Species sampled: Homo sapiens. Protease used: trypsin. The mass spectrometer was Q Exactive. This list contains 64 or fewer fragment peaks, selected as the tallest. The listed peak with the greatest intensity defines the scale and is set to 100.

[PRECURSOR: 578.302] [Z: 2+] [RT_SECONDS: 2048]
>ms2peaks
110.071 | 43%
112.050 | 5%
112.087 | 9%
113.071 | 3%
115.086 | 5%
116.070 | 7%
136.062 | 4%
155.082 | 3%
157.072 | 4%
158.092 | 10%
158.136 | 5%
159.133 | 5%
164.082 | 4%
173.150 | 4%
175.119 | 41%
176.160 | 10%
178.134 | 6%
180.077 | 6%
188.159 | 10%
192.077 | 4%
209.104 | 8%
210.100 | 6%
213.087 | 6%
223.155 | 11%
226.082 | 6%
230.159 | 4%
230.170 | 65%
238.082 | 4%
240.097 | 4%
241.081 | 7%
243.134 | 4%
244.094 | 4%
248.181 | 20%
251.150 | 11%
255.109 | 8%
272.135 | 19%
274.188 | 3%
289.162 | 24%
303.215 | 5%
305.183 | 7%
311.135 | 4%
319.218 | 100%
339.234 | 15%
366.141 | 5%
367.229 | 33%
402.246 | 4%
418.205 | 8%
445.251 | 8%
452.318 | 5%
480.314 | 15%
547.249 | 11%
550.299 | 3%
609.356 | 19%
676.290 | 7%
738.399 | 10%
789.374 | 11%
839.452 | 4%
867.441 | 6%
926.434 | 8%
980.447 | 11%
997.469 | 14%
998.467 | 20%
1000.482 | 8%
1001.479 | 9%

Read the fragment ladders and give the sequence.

The precursor is at m/z 578.302, its charge is 2+, and its neutral mass is 1154.589 Da.

Starting from water plus a proton (19.018), the y series reads from the C-terminus:
y1 175.119: +156.101 = R
y2 289.162: +114.043 = N
y3 418.205: +129.043 = E
y4 547.249: +129.044 = E
y5 676.290: +129.041 = E
y6 789.374: +113.084 = L/I
Delta (MH+ - last y): 366.22 = H with the terminal +229.16

Reading the b ions from the N-terminus, with a proton (1.007) as the start:
b1 367.229: +366.222 = H with the terminal +229.16
b2 480.314: +113.085 = L/I
b3 609.356: +129.042 = E
b4 738.399: +129.043 = E
b5 867.441: +129.042 = E
MH+ less water exceeds the last b ion by 270.15, corresponding to a gap, perhaps N + R

matched_peptide = [+229.1629]-HLEEENR; calculated_mass = 1154.588 Da. Note that the steps do not separate L from I.

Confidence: high, 99%
Interpreted peaks:
175.119 → y_1
289.162 → y_2
418.205 → y_3
547.249 → y_4
676.290 → y_5
789.374 → y_6
367.229 → b_1
480.314 → b_2
609.356 → b_3
738.399 → b_4
867.441 → b_5
158.092 → y_1-NH3
272.135 → y_2-NH3
339.234 → a_1
452.318 → a_2
839.452 → a_5
110.071 → immonium H
112.087 → immonium R-NH3
230.170 → tag ion